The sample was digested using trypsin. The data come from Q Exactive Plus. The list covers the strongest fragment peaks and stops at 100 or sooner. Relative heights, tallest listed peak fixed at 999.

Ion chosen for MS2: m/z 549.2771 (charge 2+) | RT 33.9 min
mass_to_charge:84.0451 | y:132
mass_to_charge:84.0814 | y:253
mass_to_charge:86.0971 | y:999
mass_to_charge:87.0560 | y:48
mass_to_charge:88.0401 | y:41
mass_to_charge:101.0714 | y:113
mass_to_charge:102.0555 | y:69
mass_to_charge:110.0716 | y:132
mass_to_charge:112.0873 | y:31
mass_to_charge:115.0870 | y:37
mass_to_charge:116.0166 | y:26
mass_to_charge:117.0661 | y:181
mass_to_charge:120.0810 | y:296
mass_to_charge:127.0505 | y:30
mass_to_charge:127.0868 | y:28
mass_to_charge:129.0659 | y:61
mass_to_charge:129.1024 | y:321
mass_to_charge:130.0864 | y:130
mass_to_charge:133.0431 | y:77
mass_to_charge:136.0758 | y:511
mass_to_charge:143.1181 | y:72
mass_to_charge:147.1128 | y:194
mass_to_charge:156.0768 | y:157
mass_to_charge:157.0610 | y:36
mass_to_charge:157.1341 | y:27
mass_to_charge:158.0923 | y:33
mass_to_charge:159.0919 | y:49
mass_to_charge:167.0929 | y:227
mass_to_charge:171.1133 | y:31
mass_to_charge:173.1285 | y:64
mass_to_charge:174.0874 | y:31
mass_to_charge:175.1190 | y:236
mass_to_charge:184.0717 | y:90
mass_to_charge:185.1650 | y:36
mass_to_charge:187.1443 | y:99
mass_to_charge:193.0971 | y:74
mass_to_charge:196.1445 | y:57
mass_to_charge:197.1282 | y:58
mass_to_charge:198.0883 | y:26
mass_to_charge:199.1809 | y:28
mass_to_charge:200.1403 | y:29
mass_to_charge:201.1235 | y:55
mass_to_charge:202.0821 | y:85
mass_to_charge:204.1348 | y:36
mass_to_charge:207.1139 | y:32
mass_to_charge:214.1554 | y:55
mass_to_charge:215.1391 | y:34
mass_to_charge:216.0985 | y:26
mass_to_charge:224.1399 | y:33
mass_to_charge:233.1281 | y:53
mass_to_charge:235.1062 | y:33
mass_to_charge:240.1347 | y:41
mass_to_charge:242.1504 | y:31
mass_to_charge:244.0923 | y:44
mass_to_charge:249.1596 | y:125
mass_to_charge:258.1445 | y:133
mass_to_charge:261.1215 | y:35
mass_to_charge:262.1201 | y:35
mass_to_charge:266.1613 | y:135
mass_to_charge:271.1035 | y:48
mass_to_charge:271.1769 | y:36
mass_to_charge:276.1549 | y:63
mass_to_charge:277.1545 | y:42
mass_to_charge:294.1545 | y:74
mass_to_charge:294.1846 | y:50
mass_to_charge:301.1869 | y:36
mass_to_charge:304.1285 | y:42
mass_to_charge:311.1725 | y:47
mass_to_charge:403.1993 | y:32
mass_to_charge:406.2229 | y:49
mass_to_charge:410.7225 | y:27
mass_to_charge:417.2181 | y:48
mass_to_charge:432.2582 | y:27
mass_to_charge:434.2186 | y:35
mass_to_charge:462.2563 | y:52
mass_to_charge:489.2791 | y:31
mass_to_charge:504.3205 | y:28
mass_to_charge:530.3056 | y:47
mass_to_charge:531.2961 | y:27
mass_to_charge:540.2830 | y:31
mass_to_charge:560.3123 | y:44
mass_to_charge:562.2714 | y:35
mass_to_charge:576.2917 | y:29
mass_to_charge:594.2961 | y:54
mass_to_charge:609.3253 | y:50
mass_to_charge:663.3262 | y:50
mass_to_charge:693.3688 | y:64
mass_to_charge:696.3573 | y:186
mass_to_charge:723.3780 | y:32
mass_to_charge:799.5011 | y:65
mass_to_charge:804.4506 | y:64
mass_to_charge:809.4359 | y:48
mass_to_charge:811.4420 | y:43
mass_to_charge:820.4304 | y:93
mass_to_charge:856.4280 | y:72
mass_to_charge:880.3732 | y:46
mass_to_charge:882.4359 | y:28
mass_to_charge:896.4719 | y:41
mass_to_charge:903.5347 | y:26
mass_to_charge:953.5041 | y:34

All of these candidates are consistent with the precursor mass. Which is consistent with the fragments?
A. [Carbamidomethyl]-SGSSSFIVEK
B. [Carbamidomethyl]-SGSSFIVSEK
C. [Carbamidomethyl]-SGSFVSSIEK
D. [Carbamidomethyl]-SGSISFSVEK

Best fit: D

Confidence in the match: high
Labelled peaks:
84.0451 E-H2O immonium
84.0814 K-NH3 immonium
86.0971 L/I immonium
102.0555 E immonium
117.0661 a1
120.0810 F immonium
129.1024 y1-H2O
130.0864 y1-NH3
147.1128 y1
174.0874 a2
184.0717 b2-H2O
202.0821 b2
258.1445 y2-H2O
261.1215 a3
271.1035 b3-H2O
276.1549 y2
462.2563 y4
609.3253 y5
696.3573 y6
809.4359 y7
896.4719 y8
953.5041 y9